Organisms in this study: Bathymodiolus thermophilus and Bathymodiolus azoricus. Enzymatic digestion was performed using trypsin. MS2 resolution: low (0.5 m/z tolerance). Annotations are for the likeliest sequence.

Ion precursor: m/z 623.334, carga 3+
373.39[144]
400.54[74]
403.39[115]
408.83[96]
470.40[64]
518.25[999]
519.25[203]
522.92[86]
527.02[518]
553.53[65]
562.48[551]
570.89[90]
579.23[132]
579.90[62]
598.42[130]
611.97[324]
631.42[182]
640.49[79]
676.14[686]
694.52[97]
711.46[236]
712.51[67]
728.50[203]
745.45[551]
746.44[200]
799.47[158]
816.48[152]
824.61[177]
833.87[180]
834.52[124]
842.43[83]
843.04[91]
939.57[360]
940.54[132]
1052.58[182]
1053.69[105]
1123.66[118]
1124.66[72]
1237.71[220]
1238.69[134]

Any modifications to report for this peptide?
Negative.

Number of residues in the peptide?
The peptide has 17 residues.

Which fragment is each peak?
518.25 [y4+], 676.14 [b13++], 562.48 [b11++], 745.45 [y6+], 527.02 [b10++], 939.57 [b9+], 711.46 [b7+], 1237.71 [b12+], 519.25 [y4+ isotope], 746.44 [y6+ isotope], 1052.58 [b10+], 631.42 [y5+], 824.61 [b8+], 799.47 [y7-NH3+], 816.48 [y7+], 373.39 [y6++], 1238.69 [b12+ isotope], 940.54 [b9+ isotope], 579.23 [y10++], 598.42 [b6+], 1123.66 [b11+], 403.39 [y3+], 1053.69 [b10+ isotope], 694.52 [b7-NH3+], 408.83 [y7++], 522.92 [y9++], 842.43 [y15++], 1124.66 [b11+ isotope], 712.51 [b7+ isotope], 553.53 [b11-H2O++], 470.40 [b9++]

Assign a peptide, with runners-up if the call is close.
LAGENLILDLANIDNNR (confidence 99%)

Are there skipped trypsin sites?
None.